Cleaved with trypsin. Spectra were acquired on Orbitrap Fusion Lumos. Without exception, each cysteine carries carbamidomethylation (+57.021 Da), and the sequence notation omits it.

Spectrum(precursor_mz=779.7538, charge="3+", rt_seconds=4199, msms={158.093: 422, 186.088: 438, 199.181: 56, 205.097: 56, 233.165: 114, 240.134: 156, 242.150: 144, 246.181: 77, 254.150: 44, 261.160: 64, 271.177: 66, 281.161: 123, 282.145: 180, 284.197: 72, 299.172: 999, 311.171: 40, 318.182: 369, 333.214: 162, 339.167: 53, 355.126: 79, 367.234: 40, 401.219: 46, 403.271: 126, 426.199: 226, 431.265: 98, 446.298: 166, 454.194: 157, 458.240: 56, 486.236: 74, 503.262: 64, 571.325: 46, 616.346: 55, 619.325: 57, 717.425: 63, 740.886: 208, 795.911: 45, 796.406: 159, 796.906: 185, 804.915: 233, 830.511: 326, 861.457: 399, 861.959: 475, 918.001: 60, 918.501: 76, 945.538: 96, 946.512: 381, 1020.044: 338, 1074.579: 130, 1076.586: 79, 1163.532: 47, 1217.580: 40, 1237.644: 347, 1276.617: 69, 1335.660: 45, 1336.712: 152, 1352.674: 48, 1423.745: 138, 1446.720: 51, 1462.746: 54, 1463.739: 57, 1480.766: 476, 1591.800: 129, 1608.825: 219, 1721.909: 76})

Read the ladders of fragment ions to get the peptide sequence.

For the precursor at m/z 779.7538 in charge state 3+, the neutral mass is 2336.240 Da.

y series, read from the C-terminus, beginning at water plus a proton (19.018):
y2 246.181: +227.163 = possibly K + V
y3 333.214: +87.033 = S
y4 446.298: +113.084 = L/I
y6 717.425: +271.127 = possibly D + R
y7 830.511: +113.086 = L/I
y8 945.538: +115.027 = D
y9 1074.579: +129.041 = E
y10 1237.644: +163.065 = Y
y11 1336.712: +99.068 = V
y12 1423.745: +87.033 = S
y13 1480.766: +57.021 = G
y14 1608.825: +128.059 = Q
y15 1721.909: +113.084 = L/I
Taking the last y ion from MH+ leaves 615.34 = residues left unassigned

In the b series, reading runs from the N-terminus and begins at a proton (1.007):
b2 186.088: +185.081 = possibly A + N, or G + Q
b3 299.172: +113.084 = L/I
b5 503.262: +204.090 = possibly F + G
b6 616.346: +113.084 = L/I

What the steps support is [185.081 Da]L[204.090 Da]LLQGSVYEDL[271.127 Da]LS[227.163 Da]; they leave the rest open. L is written for L/I.

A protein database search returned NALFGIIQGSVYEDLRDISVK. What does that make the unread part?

185.081 Da is NA, whose residues add up to 185.080.
204.090 Da is FG, whose residues add up to 204.090.
271.127 Da is RD, whose residues add up to 271.128.
227.163 Da is VK, whose residues add up to 227.163.
The peptide's calculated mass is 2336.238 Da.

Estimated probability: 99%
Peak identities: 299.172 = b3, 1480.766 = y13, 861.959 = y15(2+) 13C, 186.088 = b2, 158.093 = a2, 861.457 = y15(2+), 946.512 = y17(2+), 318.182 = internal LFG, 1237.644 = y10, 1020.044 = y18(2+), 830.511 = y7, 804.915 = y14(2+), 1608.825 = y14, 740.886 = y13(2+), 796.906 = y14-17(2+) 13C, 282.145 = b3-17, 446.298 = y4, 333.214 = y3, 796.406 = y14-17(2+), 1336.712 = y11, 242.150 = internal IQ, 1423.745 = y12, 1074.579 = y9, 1591.800 = y14-17, 233.165 = internal LF-28, 431.265 = internal LFGI, 945.538 = y8, 1076.586 = y19(2+), 246.181 = y2, 1721.909 = y15, 918.501 = y16(2+) 13C, 486.236 = b5-17, 284.197 = internal GII, 271.177 = a3, 503.262 = b5, 261.160 = internal LF, 717.425 = y6, 918.001 = y16(2+), 1463.739 = y13-17, 619.325 = y10(2+), 205.097 = internal FG, 616.346 = b6, 1462.746 = y13-18, 795.911 = y14-18(2+)